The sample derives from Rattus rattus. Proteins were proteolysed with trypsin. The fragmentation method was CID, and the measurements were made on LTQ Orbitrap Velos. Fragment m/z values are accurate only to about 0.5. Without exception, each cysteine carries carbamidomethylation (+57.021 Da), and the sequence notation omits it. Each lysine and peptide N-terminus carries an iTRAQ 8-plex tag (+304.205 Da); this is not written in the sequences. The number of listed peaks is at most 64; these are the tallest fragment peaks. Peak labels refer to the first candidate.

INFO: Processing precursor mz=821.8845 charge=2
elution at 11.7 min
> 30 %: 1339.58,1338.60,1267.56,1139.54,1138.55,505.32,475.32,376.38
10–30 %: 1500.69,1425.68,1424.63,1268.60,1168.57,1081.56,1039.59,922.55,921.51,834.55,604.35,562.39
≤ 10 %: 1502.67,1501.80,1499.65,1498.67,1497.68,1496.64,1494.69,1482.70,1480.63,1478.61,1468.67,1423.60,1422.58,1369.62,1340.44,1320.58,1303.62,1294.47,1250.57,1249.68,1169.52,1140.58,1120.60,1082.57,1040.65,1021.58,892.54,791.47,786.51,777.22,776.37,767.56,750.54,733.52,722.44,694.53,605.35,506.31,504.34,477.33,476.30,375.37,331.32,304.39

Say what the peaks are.
331.32: y3; 475.32: y5; 604.35: y6; 733.52: y7; 834.55: y8; 921.51: y9; 1081.56: y10; 1138.55: y11; 1267.56: y12; 376.38: b1; 505.32: b2; 562.39: b3; 722.44: b4; 1039.59: b7; 1168.57: b8; 1369.62: b11; 1468.67: b12; 1120.60: y11-H2O; 1249.68: y12-H2O; 791.47: b5-H2O; 892.54: b6-H2O; 1021.58: b7-H2O; 694.53: a4; 476.30: y5 isotope; 506.31: b2 isotope; 605.35: y6 isotope; 922.55: y9 isotope; 1040.65: b7 isotope; 1082.57: y10 isotope; 1139.54: y11 isotope; 1169.52: b8 isotope; 1268.60: y12 isotope

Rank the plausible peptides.
AEGCSTEEGSGVR (confident, 99%)

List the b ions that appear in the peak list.
b1, b2, b3, b4, b7, b8, b11 and b12.